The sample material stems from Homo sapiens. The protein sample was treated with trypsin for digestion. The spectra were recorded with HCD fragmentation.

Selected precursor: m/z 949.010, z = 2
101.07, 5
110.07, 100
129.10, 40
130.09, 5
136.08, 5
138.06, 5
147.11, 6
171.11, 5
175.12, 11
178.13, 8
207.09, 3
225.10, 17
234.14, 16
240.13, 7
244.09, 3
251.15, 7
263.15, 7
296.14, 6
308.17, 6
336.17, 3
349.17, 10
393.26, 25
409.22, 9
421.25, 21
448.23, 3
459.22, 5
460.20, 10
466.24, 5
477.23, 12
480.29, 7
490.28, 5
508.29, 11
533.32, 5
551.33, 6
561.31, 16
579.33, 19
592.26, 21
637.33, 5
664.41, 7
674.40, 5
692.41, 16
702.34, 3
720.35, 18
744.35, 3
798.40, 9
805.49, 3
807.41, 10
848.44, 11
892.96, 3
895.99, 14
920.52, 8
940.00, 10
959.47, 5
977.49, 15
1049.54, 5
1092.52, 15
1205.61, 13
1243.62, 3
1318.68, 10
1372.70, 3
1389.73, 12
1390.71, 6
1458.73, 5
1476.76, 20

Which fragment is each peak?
{"y1+": 147.11, "y2+": 234.14, "y3+": 349.17, "y4+": 477.23, "y5+": 592.26, "y6+": 720.35, "y7+": 848.44, "y8+": 977.49, "y9+": 1092.52, "y10+": 1205.61, "y11+": 1318.68, "y12+": 1389.73, "y13+": 1476.76, "y14++": 807.41, "b2+": 171.11, "b4+": 421.25, "b5+": 508.29, "b6+": 579.33, "b7+": 692.41, "b8+": 805.49, "b9+": 920.52, "y1-H2O+": 129.10, "y1-NH3+": 130.09, "y4-H2O+": 459.22, "y4-NH3+": 460.20, "y6-H2O+": 702.34, "y12-NH3+": 1372.70, "y13-H2O+": 1458.73, "y14-H2O++": 798.40, "b5-H2O+": 490.28, "b6-H2O+": 561.31, "b7-H2O+": 674.40, "a4+": 393.26, "a5+": 480.29, "a6+": 551.33, "a7+": 664.41, "parent-H2O++": 940.00, "int HS-H2O": 207.09, "int HS": 225.10, "int DQ": 244.09, "int IH": 251.15, "int HSA": 296.14, "int GIH": 308.17, "int IHSA": 409.22, "immonium Q": 101.07, "immonium H": 110.07}

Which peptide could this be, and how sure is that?
LGIHSALLDEKKDQDSK
Match confidence: very high, 99%
Other possibilities: none in contention